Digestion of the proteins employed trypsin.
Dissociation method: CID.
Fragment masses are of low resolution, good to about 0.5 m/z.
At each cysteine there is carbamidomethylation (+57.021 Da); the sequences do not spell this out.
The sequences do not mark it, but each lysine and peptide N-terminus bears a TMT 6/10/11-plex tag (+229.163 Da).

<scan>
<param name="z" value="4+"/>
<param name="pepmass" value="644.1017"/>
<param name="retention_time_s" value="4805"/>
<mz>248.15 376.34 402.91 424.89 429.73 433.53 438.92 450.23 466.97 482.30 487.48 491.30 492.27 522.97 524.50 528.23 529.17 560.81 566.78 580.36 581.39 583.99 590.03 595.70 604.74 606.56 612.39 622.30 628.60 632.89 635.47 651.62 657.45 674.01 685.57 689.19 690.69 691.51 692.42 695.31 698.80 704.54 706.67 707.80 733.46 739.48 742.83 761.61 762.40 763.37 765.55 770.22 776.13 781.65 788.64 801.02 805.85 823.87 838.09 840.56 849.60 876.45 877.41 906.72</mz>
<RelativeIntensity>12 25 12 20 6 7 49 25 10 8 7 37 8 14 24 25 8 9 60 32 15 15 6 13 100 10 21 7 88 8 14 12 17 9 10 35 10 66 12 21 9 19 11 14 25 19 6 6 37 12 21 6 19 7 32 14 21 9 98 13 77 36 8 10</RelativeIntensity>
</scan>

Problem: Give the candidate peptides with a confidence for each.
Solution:
1) TLASHHPADFTPAVHASLDK	0.99

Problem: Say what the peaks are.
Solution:
* 376.34 = y1
* 438.92 = b6 2+
* 491.30 = y2
* 492.27 = y2 iso1
* 522.97 = b8 2+
* 566.78 = y14 3+
* 580.36 = b9 2+
* 583.99 = y9 2+
* 604.74 = b15 3+
* 628.60 = b16 3+
* 691.51 = y4
* 692.42 = y4 iso1
* 704.54 = b11 2+
* 739.48 = b5
* 762.40 = y5
* 763.37 = y5 iso1
* 765.55 = y12 2+
* 788.64 = b13 2+
* 801.02 = y13 2+
* 838.09 = b14 2+
* 849.60 = y14 2+
* 876.45 = b6
* 877.41 = b6 iso1
* 906.72 = b15 2+